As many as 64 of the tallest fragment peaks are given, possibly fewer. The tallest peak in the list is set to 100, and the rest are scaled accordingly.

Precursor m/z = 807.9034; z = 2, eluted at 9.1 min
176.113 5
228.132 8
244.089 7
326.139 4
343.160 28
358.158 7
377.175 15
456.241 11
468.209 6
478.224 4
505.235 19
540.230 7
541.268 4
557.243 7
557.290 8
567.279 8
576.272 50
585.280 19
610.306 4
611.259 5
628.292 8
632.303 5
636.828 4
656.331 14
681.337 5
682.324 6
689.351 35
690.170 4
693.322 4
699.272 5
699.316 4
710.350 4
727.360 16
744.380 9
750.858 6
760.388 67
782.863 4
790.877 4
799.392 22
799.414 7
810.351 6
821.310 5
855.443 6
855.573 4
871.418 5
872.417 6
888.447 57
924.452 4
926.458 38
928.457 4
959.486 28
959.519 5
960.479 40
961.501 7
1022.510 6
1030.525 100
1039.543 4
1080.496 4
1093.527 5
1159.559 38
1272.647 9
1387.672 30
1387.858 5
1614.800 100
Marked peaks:
377.175  y3
505.235  y4
576.272  y5
689.351  y6
760.388  y7
888.447  y8
959.486  y9
1030.525  y10
1159.559  y11
1272.647  y12
636.828  y12++
1387.672  y13
228.132  b2
343.160  b3
456.241  b4
585.280  b5
656.331  b6
727.360  b7
926.458  b9
1039.543  b10
871.418  y8-NH3
326.139  b3-NH3
567.279  b5-H2O
1022.510  b10-NH3
557.290  a5
799.392  precursor-NH3++
1614.800  precursor
358.158  DLE internal
Top hit: VQDLEAAQALAQSDR
Assignment confidence: very strong, 99%
Alternative assignments: none close
PTMs: none
Formula: C66H111N21O26
Mass error: -5.4 ppm
Cleavages seen: 11 of 14
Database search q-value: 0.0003
Protein match: Unconventional myosin-Vb (Myo5b, P21271)
Residues whose order the peaks leave open: V1-Q2, S13-R15

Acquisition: Material from Mus musculus was analysed. Enzyme used for proteolysis: trypsin. Spectra from timsTOF Pro.